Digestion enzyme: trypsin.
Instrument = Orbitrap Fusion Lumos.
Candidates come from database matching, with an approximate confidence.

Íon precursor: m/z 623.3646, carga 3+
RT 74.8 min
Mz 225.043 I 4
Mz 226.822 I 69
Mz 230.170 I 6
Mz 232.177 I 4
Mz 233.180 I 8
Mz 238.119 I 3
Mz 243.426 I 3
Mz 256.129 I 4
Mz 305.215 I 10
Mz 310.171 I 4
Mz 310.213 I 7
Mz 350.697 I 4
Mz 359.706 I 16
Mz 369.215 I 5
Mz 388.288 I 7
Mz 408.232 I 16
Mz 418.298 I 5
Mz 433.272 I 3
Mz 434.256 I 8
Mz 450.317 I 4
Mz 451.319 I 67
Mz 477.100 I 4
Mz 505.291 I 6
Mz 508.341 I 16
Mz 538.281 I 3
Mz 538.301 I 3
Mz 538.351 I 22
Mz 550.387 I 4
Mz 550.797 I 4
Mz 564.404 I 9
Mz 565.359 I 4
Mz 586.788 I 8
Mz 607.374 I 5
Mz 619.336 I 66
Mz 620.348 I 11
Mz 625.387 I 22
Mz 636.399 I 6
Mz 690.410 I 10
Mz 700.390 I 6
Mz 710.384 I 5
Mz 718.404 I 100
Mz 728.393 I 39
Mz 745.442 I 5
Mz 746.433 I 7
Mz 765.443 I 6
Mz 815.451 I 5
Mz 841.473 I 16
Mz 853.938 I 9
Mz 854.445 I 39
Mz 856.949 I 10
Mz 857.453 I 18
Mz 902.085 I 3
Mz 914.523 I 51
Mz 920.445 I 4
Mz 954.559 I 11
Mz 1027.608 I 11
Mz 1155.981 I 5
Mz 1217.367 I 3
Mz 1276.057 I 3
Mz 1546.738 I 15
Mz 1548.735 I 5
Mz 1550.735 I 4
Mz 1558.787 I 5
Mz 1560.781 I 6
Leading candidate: [+304.2071]-EANVPVILCSSK[+304.2071] (very high)
Mods: a TMTpro tag on the N-terminus and a TMTpro tag on K12 | Monoisotopic mass: 1867.0734 Da | Error: -0.8 ppm | Explained intensity: 55% | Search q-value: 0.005
Ions assigned:
b4: 718.404
y1: 451.319
b3: 619.336
b6: 914.523
y4: 728.393
y3: 625.387
y2: 538.351
y5: 841.473
b7: 1027.608
y6: 954.559
a4: 690.410
tag ion: 305.215
b1: 434.256
int. PVI: 310.213
b4-H2O: 700.390
b2: 505.291
y4-H2O: 710.384
y3-H2O: 607.374
b5: 815.451